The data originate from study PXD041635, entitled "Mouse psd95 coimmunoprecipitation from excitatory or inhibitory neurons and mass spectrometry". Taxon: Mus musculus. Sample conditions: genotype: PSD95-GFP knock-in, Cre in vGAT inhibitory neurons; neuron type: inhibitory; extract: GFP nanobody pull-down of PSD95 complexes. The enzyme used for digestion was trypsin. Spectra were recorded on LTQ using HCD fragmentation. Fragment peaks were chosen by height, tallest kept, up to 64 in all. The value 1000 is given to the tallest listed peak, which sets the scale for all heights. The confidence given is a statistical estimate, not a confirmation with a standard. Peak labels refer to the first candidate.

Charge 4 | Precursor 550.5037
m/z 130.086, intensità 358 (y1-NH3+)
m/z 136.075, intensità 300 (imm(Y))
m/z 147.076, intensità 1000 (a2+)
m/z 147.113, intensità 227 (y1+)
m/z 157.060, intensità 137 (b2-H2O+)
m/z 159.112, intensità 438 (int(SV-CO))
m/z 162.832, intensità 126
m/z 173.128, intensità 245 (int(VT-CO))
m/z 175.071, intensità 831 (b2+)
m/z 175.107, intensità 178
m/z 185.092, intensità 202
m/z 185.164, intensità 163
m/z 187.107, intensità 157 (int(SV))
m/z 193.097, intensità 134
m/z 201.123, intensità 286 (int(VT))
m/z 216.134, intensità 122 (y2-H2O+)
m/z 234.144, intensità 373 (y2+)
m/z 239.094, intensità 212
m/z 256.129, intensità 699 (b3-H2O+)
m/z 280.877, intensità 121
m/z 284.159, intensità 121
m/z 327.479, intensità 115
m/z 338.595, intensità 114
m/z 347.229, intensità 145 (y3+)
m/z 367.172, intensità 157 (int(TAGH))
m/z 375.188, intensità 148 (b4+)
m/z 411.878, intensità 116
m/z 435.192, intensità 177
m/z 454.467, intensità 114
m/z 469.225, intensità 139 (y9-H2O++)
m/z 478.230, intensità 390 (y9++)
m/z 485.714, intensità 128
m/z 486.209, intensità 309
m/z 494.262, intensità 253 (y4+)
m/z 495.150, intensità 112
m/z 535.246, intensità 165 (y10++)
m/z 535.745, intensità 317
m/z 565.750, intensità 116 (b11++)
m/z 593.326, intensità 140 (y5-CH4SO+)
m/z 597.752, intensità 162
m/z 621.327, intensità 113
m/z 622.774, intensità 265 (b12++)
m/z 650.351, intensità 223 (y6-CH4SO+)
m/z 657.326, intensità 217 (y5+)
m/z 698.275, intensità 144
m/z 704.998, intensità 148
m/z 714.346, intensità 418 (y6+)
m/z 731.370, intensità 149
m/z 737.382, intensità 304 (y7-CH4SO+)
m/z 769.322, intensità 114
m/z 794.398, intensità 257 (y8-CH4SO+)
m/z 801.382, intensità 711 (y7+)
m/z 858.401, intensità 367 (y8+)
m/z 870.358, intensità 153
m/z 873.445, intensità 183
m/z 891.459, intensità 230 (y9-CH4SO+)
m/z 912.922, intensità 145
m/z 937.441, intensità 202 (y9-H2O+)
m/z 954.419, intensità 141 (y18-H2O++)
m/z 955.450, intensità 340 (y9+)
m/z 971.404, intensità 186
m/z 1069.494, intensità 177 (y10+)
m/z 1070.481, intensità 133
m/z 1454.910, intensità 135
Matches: {"SSVTTAGHHHN[Deamidated]NPGSGYM[Oxidation]LSK": 0.70, "SSVTTAGHHHNN[Deamidated]PGSGYM[Oxidation]LSK": 0.15, "something unlisted": 0.15}
Too few site-determining ions to place the modification firmly.
From protein: Glutamate receptor ionotropic, NMDA 2B (Grin2b, Q01097) | Precursor neutral mass: 2197.986 Da